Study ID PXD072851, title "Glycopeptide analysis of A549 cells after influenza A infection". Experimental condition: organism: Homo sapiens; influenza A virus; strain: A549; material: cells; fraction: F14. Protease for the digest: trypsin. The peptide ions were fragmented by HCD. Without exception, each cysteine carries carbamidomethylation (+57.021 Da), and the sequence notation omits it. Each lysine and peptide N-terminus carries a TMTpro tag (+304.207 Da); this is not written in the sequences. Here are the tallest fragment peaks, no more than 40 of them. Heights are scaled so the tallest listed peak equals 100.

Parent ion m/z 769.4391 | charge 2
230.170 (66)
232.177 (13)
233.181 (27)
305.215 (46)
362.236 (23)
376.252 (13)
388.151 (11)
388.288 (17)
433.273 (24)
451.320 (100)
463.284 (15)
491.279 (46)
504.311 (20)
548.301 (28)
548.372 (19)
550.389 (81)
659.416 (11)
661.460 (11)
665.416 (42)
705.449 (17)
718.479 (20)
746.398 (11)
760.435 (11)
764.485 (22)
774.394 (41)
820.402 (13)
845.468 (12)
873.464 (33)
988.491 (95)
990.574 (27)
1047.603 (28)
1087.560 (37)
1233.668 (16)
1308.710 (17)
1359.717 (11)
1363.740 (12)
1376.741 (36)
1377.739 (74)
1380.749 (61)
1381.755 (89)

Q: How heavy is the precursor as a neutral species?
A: 1536.864 Da, obtained as 2 × (m/z − 1.00728).

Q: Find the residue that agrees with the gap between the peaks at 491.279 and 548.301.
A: Delta = 57.022; match: glycine (G) (residue mass 57.021).

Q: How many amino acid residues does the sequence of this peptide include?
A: Residue count: 9.

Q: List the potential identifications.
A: GEGPEVDVK
How sure: 99%

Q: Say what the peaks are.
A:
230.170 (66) [?]
232.177 (13) [?]
233.181 (27) [?]
305.215 (46) [whole tag]
362.236 (23) [b1]
376.252 (13) [?]
388.151 (11) [?]
388.288 (17) [?]
433.273 (24) [?]
451.320 (100) [y1]
463.284 (15) [a2]
491.279 (46) [b2]
504.311 (20) [?]
548.301 (28) [b3]
548.372 (19) [?]
550.389 (81) [y2]
659.416 (11) [?]
661.460 (11) [?]
665.416 (42) [y3]
705.449 (17) [?]
718.479 (20) [?]
746.398 (11) [a5]
760.435 (11) [precursor-H2O²⁺]
764.485 (22) [y4]
774.394 (41) [b5]
820.402 (13) [?]
845.468 (12) [a6]
873.464 (33) [b6]
988.491 (95) [b7]
990.574 (27) [y6]
1047.603 (28) [y7]
1087.560 (37) [b8]
1233.668 (16) [?]
1308.710 (17) [?]
1359.717 (11) [?]
1363.740 (12) [?]
1376.741 (36) [?]
1377.739 (74) [?]
1380.749 (61) [?]
1381.755 (89) [?]

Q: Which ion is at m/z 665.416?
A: For m/z 665.416, the assignment is y3: the last 3 residues (DVK), charge 1+.

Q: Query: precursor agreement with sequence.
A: The error is -0.5 ppm relative to the theoretical m/z of 769.4395.

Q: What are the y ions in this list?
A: y1, y2, y3, y4, y6 and y7.